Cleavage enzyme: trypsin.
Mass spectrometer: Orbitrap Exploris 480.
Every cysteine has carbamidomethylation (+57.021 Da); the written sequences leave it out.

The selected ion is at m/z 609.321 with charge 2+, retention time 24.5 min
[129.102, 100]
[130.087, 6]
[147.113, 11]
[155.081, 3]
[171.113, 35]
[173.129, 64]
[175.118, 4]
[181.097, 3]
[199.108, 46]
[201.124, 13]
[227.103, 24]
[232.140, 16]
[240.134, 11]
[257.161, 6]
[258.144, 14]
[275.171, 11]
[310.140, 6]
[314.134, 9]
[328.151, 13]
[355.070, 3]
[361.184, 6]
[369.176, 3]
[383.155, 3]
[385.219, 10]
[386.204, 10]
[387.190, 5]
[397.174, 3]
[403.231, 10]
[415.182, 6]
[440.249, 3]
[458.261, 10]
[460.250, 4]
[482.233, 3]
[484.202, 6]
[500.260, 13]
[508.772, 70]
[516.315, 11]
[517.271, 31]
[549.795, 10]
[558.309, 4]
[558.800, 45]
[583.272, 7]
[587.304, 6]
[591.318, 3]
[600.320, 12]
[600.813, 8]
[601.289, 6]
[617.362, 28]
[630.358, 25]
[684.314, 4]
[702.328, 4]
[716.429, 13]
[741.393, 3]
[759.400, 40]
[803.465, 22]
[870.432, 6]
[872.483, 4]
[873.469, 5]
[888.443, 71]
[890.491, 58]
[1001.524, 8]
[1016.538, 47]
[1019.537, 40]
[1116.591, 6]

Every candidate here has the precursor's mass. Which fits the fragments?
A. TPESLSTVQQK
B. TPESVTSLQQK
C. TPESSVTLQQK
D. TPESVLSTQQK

Answer C: TPESSVTLQQK.

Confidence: almost certain
Fragment annotation: [(147.113, "y1"), (275.171, "y2"), (403.231, "y3"), (516.315, "y4"), (617.362, "y5"), (716.429, "y6"), (803.465, "y7"), (890.491, "y8"), (1019.537, "y9"), (1116.591, "y10"), (558.800, "y10++"), (199.108, "b2"), (328.151, "b3"), (415.182, "b4"), (702.328, "b7"), (129.102, "y1-H2O"), (130.087, "y1-NH3"), (257.161, "y2-H2O"), (258.144, "y2-NH3"), (385.219, "y3-H2O"), (386.204, "y3-NH3"), (872.483, "y8-H2O"), (873.469, "y8-NH3"), (1001.524, "y9-H2O"), (549.795, "y10-H2O++"), (181.097, "b2-H2O"), (310.140, "b3-H2O"), (397.174, "b4-H2O"), (484.202, "b5-H2O"), (583.272, "b6-H2O"), (684.314, "b7-H2O"), (171.113, "a2"), (387.190, "a4"), (600.320, "precursor-H2O++"), (600.813, "precursor-NH3++"), (173.129, "internal VT-CO"), (201.124, "internal VT"), (227.103, "internal PE"), (314.134, "internal PES")]